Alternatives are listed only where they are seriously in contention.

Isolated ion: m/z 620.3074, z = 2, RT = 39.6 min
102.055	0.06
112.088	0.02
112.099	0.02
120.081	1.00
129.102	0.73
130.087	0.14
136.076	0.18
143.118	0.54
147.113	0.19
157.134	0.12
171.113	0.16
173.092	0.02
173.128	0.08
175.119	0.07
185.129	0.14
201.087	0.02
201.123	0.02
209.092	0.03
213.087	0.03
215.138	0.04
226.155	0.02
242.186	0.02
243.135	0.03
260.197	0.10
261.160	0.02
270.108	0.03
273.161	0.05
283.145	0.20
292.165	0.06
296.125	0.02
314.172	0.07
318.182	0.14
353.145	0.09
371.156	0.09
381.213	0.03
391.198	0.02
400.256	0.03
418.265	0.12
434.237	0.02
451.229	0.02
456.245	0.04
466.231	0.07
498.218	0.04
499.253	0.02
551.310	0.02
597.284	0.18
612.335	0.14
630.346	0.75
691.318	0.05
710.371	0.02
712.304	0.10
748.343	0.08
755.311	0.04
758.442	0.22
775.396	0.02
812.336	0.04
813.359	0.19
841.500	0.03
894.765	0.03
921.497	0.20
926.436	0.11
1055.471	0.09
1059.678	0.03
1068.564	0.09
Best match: IAELTDVC[+57.0215]YR, probability 0.99
Mods: carbamidomethylation on C8 | Formula: C53H86N14O18S | Theoretical neutral mass: 1238.5965 Da | Error: +3.0 ppm | Share of listed intensity explained: 18% | Cleavages seen: 7 of 9 | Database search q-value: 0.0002 | Source protein: Lipoprotein releasing system, ATP-binding protein (lolD, S6A100) | Observed mass: 1238.600 Da
Peak assignments: 813.359: y6; 136.076: imm Y; 597.284: y4; 185.129: b2; 157.134: a2; 926.436: y7; 712.304: y5; 1055.471: y8; 314.172: b3; 175.119: y1; 102.055: imm E; 498.218: y3; 112.088: imm R-NH3
Further peaks fit a co-eluting peptide: GIFYKPDGTLK, charge 2, m/z 619.84; its peaks: 147.113: y1; 171.113: b2; 260.197: y2; 318.182: b3; 418.265: y4; 630.346: y6; 758.442: y7

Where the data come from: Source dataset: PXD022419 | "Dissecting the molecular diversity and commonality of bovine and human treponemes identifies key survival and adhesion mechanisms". Peptides were produced with trypsin as the protease. Note that the instrument was Q Exactive.